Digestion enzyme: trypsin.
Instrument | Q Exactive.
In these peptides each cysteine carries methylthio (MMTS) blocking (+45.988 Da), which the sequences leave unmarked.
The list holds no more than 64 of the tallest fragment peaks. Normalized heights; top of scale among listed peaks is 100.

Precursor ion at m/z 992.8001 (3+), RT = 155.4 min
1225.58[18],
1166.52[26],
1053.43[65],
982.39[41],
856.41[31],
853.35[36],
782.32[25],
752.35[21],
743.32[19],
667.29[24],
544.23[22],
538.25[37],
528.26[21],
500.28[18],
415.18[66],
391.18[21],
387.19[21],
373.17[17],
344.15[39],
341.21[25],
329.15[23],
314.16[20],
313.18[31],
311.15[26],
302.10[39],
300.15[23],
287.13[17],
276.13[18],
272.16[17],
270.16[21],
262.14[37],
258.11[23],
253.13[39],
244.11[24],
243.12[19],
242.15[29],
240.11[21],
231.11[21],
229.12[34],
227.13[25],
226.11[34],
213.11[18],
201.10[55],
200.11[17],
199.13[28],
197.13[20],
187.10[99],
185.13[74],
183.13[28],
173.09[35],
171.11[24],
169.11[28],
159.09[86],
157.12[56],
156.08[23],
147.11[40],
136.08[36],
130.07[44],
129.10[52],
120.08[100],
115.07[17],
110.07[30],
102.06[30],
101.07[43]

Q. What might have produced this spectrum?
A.
1. IDDAIEQAIQWLDGNQLAEADEFEDK [high, 99%]

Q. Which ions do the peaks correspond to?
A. y2 at 262.14, y3 at 391.18, y4 at 538.25, y5 at 667.29, y6 at 782.32, y7 at 853.35, y8 at 982.39, y9 at 1053.43, y10 at 1166.52, b2 at 229.12, b3 at 344.15, b4 at 415.18, b5 at 528.26, b8 at 856.41, y3-H2O at 373.17, a4 at 387.19, internal-DAI at 300.15, internal-DDA at 302.10, imm(F) at 120.08, imm(W) at 159.09

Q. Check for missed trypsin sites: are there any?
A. No site was missed.

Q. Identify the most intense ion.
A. The ion at m/z 120.08 is imm(F), corresponding to the immonium ion of phenylalanine.